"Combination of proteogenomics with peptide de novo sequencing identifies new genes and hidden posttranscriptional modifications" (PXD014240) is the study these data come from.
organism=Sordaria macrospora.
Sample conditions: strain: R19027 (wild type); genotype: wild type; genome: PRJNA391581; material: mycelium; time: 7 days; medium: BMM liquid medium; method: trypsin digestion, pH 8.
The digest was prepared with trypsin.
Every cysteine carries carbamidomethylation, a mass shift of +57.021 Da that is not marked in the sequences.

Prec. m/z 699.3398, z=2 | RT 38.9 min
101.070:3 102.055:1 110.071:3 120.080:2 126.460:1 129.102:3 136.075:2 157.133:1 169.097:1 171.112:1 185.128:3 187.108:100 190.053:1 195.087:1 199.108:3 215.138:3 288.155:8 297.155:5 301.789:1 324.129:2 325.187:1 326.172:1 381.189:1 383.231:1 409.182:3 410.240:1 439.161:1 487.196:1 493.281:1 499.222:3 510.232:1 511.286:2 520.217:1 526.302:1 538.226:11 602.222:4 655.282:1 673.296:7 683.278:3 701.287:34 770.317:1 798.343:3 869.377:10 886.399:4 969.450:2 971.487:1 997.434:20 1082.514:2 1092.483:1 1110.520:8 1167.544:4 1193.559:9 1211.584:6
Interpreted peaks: immonium Q 101.070, immonium E 102.055, immonium H 110.071, immonium Y 136.075, y2-H2O 169.097, internal TP-CO 171.112, y2 187.108, internal GH 195.087, internal TP 199.108, internal LT 215.138, y3 288.155, internal PAQ 297.155, internal GHE 324.129, a4 381.189, y4-H2O 383.231, b4 409.182, internal PAQL 410.240, internal GHEY 487.196, b9^2 499.222, a5 510.232, y5-H2O 511.286, b5-H2O 520.217, b5 538.226, a6 673.296, b6-H2O 683.278, b6 701.287, b7 798.343, b8 869.377, y9-H2O 971.487, b9 997.434, b10 1110.520, b11-H2O 1193.559
Candidate: VDGHEYPAQLTPA, confident, 99%
Elemental formula: C62H92N16O21 | Calculated mass: 1396.6623 Da | Mass error: +2.0 ppm | Matched intensity: 85% | Bond coverage: 8 of 12 | Protein: Pigment biosynthesis protein Ayg1 (SMACR_06814, A0A8S8ZN73) | Location: 366-378 | Taxon: Sordaria macrospora | Neutral mass: 1396.665 Da | Termini: one end was not made by the enzyme | Order not fixed by the main ion series: V1-H4, P12-A13